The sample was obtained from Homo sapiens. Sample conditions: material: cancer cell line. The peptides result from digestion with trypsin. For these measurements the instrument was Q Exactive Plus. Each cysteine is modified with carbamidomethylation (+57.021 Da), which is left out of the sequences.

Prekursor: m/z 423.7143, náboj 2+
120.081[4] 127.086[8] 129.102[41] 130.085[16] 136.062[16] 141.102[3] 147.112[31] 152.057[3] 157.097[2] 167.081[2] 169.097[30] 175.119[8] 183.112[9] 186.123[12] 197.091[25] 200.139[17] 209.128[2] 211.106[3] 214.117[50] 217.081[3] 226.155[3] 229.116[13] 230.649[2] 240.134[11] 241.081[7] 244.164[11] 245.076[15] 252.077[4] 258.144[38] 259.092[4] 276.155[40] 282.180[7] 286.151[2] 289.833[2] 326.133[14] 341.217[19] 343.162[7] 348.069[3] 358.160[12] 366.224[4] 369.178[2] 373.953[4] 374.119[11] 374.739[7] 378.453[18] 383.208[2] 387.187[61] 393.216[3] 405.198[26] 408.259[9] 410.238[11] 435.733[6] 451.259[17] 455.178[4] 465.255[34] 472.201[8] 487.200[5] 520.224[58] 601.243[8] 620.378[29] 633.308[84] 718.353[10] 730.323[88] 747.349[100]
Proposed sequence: VNLDEEK
ID confidence: 0.99
Alternative assignments: -
Mods: none; Formula: C35H59N9O15; Calculated mass: 845.4131 Da; Precursor error: +1.2 ppm; Organism: Homo sapiens; Specificity: one end was not made by the enzyme; Order not fixed by the main ion series: none
Explained peaks:
| m/z | ion |
|---|---|
| 747.35 | y6 |
| 730.32 | y6-NH3 |
| 633.31 | y5 |
| 387.19 | y3-H2O |
| 520.22 | y4 |
| 214.12 | b2 |
| 129.10 | y1-H2O |
| 276.16 | y2 |
| 258.14 | y2-H2O |
| 147.11 | y1 |
| 405.20 | y3 |
| 197.09 | b2-NH3 |
| 130.09 | y1-NH3 |
| 245.08 | int. DE |
| 229.12 | int. LD |
| 358.16 | int. LDE |
| 186.12 | a2 |
| 374.12 | int. DEE |
| 472.20 | int. NLDE |
| 241.08 | int. EE-H2O |
| 343.16 | int. NLD |
| 487.20 | int. LDEE |
| 259.09 | int. EE |
| 217.08 | int. DE-CO |